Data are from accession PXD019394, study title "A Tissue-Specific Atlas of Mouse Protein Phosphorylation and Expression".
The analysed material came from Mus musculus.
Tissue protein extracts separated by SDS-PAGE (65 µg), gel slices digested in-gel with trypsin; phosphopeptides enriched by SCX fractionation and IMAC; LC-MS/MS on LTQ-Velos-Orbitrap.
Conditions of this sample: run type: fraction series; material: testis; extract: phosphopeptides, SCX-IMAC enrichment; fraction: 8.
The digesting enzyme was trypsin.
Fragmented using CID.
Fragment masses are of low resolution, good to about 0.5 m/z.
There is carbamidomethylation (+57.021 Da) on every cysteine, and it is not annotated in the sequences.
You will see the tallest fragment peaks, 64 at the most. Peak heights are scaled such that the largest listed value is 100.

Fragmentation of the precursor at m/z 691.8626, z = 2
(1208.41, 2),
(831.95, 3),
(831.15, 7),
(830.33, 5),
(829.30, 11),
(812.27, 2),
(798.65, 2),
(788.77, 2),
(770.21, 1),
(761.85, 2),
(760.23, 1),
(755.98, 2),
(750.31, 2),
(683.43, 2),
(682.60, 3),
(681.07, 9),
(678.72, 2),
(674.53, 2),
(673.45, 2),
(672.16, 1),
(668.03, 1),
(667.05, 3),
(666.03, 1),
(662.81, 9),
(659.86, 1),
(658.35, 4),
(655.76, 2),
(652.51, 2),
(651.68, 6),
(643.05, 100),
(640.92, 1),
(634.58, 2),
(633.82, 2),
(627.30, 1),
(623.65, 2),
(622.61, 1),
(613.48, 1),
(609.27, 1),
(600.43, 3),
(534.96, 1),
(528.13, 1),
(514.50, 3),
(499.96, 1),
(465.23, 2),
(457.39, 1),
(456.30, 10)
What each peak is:
643.05 p-H3PO4++
829.30 b7-H3PO4+
456.30 y4+
830.33 b7-H3PO4+ isotope
514.50 y8++
465.23 y8-H3PO4++
Putative peptide: LLETRFS[+79.9663]PIAR
Estimated confidence: confident
PTMs: phosphorylation on S7; Monoisotopic mass: 1381.7119 Da; Precursor mass error: -0.9 ppm; Explained intensity: 58%; Backbone bonds with an ion: 2 of 10; Protein: Fibrous sheath-interacting protein 2-like (Fsip2l, A2AF73); Protein positions: 394-404; Organism: Mus musculus; Stretches of unproven order: L1-E3, T4-S7, P8-R11